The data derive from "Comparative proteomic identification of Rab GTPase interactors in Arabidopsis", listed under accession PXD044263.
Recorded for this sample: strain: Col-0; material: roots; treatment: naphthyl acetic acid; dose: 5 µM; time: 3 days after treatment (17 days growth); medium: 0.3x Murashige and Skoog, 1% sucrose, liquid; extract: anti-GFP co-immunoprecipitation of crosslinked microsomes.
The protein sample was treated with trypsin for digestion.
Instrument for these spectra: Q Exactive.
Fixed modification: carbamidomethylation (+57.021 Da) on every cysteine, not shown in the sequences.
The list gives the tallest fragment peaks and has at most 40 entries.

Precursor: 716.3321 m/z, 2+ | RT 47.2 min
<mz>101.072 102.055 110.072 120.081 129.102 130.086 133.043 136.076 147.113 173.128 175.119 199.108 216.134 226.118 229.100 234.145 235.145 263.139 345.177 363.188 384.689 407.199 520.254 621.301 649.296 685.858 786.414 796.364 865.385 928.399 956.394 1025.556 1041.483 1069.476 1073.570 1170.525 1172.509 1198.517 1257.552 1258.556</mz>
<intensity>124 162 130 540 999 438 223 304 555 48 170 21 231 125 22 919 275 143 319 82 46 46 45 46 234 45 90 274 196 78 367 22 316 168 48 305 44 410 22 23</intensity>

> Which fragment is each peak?
Imm-E (102.055); Imm-F (120.081); y1-H2O (129.102); y1-NH3 (130.086); Imm-C(cam) (133.043); y1 (147.113); y2-H2O (216.134); y2 (234.145); y3-H2O (345.177); y3 (363.188); b4 (520.254); a5 (621.301); b5 (649.296); b6 (796.364); a7 (928.399); b7 (956.394); a8 (1041.483); b8 (1069.476); a9 (1170.525); b9 (1198.517)

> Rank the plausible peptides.
FTRN[Deamidated]EFCLESK (good, 95%)

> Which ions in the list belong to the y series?
y1, y2 and y3.

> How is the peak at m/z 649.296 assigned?
Ion: b5. m/z: 649.296. Corresponds to the first 5 residues (FTRNE), charge 1+.

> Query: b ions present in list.
b4, b5, b6, b7, b8 and b9.